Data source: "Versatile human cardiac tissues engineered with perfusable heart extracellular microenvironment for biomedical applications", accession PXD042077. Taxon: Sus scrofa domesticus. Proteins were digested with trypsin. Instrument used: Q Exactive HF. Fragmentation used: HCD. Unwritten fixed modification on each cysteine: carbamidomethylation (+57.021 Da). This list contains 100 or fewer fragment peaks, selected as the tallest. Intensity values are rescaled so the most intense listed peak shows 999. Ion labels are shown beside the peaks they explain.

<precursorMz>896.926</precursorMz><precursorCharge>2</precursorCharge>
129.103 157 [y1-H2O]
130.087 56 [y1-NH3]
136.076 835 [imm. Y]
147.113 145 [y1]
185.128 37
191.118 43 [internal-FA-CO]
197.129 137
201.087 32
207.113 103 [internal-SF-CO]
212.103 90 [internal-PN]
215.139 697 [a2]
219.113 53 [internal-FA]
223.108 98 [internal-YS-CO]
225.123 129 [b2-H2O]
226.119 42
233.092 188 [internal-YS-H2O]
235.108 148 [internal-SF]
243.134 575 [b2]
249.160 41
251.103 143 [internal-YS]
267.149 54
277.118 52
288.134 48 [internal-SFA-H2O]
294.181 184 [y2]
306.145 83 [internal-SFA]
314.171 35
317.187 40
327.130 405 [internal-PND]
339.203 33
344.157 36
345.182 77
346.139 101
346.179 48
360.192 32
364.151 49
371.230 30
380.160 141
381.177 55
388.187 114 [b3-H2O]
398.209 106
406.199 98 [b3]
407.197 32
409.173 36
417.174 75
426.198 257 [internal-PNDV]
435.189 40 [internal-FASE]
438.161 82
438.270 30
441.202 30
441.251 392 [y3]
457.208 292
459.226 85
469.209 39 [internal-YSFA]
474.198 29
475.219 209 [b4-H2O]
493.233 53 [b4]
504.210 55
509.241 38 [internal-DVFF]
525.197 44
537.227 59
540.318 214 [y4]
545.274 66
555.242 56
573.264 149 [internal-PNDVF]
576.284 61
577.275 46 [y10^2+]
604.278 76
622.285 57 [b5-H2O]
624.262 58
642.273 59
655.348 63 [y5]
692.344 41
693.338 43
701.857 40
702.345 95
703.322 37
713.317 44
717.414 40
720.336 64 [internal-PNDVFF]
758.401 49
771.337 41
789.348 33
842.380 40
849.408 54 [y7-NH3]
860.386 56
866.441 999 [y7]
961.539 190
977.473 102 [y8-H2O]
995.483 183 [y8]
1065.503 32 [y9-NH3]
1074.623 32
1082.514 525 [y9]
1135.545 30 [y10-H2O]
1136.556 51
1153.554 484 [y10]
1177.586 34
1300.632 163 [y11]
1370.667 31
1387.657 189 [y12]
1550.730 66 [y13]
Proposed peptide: ELYSFASEPNDVFFK
Probability: 99%
Mods: none
Elemental formula: C85H117N17O26
Theoretical neutral mass: 1791.8356 Da
Cleavages seen: 12 of 14
Measured neutral mass: 1791.837 Da
Residues whose order the peaks leave open: E1-L2, P9-N10